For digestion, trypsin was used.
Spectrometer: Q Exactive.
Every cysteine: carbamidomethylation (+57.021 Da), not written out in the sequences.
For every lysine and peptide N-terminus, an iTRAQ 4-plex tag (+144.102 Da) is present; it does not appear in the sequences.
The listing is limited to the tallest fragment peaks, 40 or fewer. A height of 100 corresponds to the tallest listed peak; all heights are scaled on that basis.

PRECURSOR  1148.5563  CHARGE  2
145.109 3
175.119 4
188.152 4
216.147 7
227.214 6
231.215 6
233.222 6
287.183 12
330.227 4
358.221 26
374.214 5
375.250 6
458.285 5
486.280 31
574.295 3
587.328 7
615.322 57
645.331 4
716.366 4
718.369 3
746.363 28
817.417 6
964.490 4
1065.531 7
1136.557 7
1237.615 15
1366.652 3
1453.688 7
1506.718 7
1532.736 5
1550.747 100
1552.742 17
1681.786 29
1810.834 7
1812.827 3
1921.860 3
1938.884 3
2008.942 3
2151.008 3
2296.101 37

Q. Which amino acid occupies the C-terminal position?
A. It is arginine (R).

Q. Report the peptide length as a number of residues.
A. Its length is 21 residues.

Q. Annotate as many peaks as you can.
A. 175.119 [y1], 374.214 [y3], 574.295 [y5], 645.331 [y6], 716.366 [y7], 817.417 [y8], 964.490 [y9], 1065.531 [y10], 1237.615 [y12], 1366.652 [y13], 1453.688 [y14], 1550.747 [y15], 1681.786 [y16], 1810.834 [y17], 1938.884 [y18], 216.147 [b1], 287.183 [b2], 358.221 [b3], 486.280 [b4], 615.322 [b5], 746.363 [b6], 1532.736 [y15-H2O], 1921.860 [y18-NH3], 188.152 [a1], 330.227 [a3], 458.285 [a4], 587.328 [a5], 718.369 [a6], 2296.101 [parent], 145.109 [intact tag]

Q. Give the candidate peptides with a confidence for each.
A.
#1 AAAQEMPSETATFTAAAEQAR, 0.99

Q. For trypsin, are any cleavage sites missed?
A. Zero missed sites.